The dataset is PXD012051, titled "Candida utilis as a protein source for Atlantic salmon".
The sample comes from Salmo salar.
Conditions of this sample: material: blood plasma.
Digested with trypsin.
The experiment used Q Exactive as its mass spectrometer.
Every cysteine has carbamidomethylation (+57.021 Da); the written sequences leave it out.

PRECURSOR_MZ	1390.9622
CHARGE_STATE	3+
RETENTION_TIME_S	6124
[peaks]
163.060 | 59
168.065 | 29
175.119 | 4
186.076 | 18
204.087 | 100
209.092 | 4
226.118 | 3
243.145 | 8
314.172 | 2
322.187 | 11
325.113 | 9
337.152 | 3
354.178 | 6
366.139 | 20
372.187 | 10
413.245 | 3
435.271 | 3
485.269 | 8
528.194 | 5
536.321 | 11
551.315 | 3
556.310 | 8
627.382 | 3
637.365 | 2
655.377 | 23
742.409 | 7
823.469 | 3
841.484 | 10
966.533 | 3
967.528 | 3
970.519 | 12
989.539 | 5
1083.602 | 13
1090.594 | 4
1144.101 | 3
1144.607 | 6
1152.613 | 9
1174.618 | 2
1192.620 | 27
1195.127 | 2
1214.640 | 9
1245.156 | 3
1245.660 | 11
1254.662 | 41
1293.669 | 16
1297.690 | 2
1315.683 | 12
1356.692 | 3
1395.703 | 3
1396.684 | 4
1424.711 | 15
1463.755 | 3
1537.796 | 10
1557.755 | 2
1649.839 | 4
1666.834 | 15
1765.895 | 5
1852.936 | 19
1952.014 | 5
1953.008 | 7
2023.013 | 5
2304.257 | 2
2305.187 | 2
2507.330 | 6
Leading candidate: NKEIAVSVEIMTPEN[Glycan:HexNAc2Hex9]ITIFR isolated at M+2, 0.90
PTMs: an N-glycan of composition HexNAc2Hex9 on N15; Intensity explained: 59%; Cleavages seen: 15 of 19; Order taken from the database: N1-K2, P13-I16
Assignments: y1 175.119, y2 322.187, y3 435.271, y4 536.321, y8 989.539, y9 1090.594, y12 1463.755, y14 1649.839, b2 243.145, b3 372.187, b4 485.269, b5 556.310, b6 655.377, b7 742.409, b8 841.484, b9 970.519, b10 1083.602, b11 1214.640, b12 1315.683, b2-NH3 226.118, b3-H2O 354.178, b6-H2O 637.365, b8-H2O 823.469, b12-H2O 1297.690, b13-NH3 1395.703, b17-NH3 1852.936, a6 627.382, ox HexNAc-2H2O 168.065, ox HexNAc-H2O 186.076, ox HexNAc 204.087, ox HexHexNAc 366.139, ox Hex2HexNAc 528.194, Y0++ 1152.613, Y1 2507.330, int. EIA 314.172